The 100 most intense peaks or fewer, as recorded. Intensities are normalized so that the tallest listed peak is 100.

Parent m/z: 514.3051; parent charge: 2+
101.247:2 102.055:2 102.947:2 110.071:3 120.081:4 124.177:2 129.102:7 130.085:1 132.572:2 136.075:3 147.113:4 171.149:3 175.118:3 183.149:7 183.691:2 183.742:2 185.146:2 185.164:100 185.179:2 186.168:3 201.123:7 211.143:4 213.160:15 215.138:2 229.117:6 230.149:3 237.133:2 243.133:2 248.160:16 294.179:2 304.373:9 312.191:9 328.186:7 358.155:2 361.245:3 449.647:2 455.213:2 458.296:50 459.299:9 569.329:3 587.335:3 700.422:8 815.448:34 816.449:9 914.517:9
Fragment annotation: 147.113: y1, 248.160: y2, 361.245: y3, 458.296: y4, 587.335: y5, 700.422: y6, 815.448: y7, 914.517: y8, 213.160: b2, 328.186: b3, 129.102: y1-H2O, 130.085: y1-NH3, 230.149: y2-H2O, 569.329: y5-H2O, 185.164: a2, 183.149: int. PL-CO, 201.123: int. DL-CO, 211.143: int. PL, 215.138: int. LT, 229.117: int. DL, 243.133: int. LE, 294.179: int. PLT-H2O, 312.191: int. PLT, 455.213: int. DLEP, 102.055: imm E, 186.168: a2 isotope, 459.299: y4 isotope, 816.449: y7 isotope
Peptide candidates:
  LVDLEPLTK (prob. 0.99)
PTMs: none
Formula: C47H82N10O15
Protein: Uncharacterized protein (PCOR1329_LOCUS16946, A0ABN9R1Z7)
Location: 102-110
Observed mass: 1026.596 Da

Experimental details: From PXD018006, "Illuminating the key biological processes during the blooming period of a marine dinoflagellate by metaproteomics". Sampled organism(s): Prorocentrum donghaiense. Sample details: material: cells (field phytoplankton); setting: coastal sea, dinoflagellate bloom area; extract: tryptic peptides, high-pH reversed-phase fraction. For digestion, trypsin was used. The instrument in this experiment was Q Exactive HF; ions were fragmented by HCD.